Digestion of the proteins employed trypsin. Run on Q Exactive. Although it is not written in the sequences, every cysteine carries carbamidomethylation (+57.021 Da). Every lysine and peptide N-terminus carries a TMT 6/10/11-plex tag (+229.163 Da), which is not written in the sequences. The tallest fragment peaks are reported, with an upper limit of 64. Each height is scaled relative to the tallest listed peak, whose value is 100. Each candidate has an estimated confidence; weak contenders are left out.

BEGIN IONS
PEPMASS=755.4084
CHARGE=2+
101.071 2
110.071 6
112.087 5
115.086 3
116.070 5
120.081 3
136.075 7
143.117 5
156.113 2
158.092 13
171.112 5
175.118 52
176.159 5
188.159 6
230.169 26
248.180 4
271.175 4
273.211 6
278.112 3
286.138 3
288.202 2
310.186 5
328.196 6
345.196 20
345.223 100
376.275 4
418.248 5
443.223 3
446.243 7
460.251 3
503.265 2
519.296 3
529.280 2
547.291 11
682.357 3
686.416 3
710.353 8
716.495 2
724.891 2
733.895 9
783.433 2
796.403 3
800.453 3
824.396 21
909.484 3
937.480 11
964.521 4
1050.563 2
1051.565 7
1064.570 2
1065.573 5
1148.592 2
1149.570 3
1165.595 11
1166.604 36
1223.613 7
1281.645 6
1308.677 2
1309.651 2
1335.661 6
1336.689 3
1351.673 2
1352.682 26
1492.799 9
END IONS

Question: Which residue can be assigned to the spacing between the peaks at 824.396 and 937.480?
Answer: Spacing 113.084 -> leucine or isoleucine (L/I), residue mass 113.084.

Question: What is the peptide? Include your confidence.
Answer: DTTYNLLDGLR, almost certain, 99%

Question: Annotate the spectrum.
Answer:
175.118 y1
288.202 y2
345.223 y3
460.251 y4
686.416 y6
800.453 y7
1064.570 y9
345.196 b1
446.243 b2
547.291 b3
710.353 b4
824.396 b5
937.480 b6
1050.563 b7
1165.595 b8
158.092 y1-NH3
271.175 y2-NH3
328.196 y3-NH3
443.223 y4-NH3
783.433 y7-NH3
1148.592 y10-NH3
529.280 b3-H2O
418.248 a2
519.296 a3
682.357 a4
796.403 a5
909.484 a6
143.117 int. GL-CO
171.112 int. GL
278.112 int. YN
286.138 int. LDG
112.087 imm(R-NH3)
136.075 imm(Y)
230.169 cleaved tag

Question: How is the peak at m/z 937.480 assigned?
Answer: Peak at m/z 937.480, assigned b6: the first 6 residues (DTTYNL), charge 1+.

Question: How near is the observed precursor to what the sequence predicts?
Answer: The m/z calculates to 755.4092, so the error is -1.0 ppm.

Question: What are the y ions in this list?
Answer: y1, y2, y3, y4, y6, y7 and y9.